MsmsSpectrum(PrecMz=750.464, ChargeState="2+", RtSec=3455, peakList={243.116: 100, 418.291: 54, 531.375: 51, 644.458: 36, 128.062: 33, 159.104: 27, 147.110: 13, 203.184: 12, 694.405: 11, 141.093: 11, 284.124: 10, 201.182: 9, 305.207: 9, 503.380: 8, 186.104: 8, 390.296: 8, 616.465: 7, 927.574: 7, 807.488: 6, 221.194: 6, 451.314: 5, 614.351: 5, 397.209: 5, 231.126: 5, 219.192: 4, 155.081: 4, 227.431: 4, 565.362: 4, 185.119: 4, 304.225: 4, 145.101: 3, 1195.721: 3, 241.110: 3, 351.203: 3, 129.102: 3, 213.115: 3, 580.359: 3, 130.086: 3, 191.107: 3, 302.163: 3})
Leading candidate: [+304.2054]-LFELLEK[+304.2054]
ID confidence: weak
Could also be: [+304.2054]-IFEILEK[+304.2054] (weak)
Peak assignments, assuming the first: 390.296 is a1+ | 418.291 is b1+ | 451.314 is y1+ | 565.362 is b2+ | 580.359 is y2+ | 694.405 is b3+ | 807.488 is b4+

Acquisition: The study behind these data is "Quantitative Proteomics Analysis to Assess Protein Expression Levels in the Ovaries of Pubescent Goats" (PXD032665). This sample is of Capra hircus origin. The digesting enzyme was trypsin. What were the spectra measured on? Q Exactive HF.